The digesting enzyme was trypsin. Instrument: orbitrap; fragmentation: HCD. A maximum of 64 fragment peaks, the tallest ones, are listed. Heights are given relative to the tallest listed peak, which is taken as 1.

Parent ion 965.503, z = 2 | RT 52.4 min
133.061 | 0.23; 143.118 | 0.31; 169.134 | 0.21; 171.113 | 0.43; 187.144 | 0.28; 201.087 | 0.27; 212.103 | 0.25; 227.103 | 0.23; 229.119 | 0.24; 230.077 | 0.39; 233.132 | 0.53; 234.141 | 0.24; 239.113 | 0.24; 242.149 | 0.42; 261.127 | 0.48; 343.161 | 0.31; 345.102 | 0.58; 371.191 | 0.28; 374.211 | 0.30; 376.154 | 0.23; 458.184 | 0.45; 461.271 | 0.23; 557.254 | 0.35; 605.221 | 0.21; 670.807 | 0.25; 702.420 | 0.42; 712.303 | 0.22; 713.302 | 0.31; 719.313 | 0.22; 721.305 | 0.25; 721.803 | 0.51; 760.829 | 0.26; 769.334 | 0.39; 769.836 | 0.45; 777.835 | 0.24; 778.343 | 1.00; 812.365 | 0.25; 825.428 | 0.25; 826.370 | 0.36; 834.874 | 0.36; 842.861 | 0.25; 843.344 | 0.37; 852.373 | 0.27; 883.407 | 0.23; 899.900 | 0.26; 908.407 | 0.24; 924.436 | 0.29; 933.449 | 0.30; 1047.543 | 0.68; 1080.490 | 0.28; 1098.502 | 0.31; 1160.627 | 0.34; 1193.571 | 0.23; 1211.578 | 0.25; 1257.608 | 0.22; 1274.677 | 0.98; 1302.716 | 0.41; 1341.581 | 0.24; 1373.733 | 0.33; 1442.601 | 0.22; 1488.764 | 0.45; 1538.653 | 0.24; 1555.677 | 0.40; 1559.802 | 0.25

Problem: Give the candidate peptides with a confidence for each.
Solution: AVAEADVNIDMVLQNISK, 0.99

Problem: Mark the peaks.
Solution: a2 (143.12) | b2 (171.11) | y2 (234.14) | b3 (242.15) | internal-NID (343.16) | b4 (371.19) | y4 (461.27) | b6 (557.25) | y9 (1047.54) | y10 (1160.63) | y11 (1274.68) | y12 (1373.73) | y13 (1488.76) | y14 (1559.80)

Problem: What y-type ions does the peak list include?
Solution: y2, y4, y9, y10, y11, y12, y13 and y14.

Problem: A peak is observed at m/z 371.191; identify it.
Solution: Peak at m/z 371.191, assigned b4: the first 4 residues (AVAE), charge 1+.